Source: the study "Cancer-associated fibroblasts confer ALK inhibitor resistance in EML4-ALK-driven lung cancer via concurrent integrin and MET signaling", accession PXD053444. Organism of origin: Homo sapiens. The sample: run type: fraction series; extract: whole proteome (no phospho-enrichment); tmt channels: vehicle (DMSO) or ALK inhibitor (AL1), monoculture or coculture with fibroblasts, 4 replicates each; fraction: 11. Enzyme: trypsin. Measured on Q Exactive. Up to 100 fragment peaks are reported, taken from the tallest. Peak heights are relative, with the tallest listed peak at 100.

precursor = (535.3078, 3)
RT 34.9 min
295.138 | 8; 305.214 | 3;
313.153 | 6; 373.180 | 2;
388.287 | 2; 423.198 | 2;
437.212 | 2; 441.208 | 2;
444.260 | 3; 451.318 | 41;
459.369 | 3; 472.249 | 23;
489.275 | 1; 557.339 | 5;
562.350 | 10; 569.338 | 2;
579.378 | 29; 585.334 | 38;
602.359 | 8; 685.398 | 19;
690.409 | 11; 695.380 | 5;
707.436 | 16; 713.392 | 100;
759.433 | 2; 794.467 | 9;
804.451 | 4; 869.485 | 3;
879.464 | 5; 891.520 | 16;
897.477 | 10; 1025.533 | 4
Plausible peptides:
* [Acetyl]-SRSVLQPSQQK[TMTpro] (0.99)
Modifications: acetylation on the N-terminus and a TMTpro tag on K11
Molecular formula: C62[13C]7H119N19[15N]2O22
Matched intensity: 89%
Protein: Nck-associated protein 1 (NCKAP1, Q9Y2A7)
Position in protein: 2-12
Observed mass: 1602.902 Da
Residues the ladder does not order: S1-S3
Assigned peaks: 305.21 whole tag | 373.18 b3 | 441.21 int(QPSQ) | 451.32 y1 | 472.25 b4 | 557.34 a5 | 562.35 y2-NH3 | 579.38 y2 | 585.33 b5 | 685.40 a6 | 690.41 y3-NH3 | 695.38 b6-H2O | 707.44 y3 | 713.39 b6 | 794.47 y4 | 869.49 a8 | 879.46 b8-H2O | 891.52 y5 | 897.48 b8 | 1025.53 b9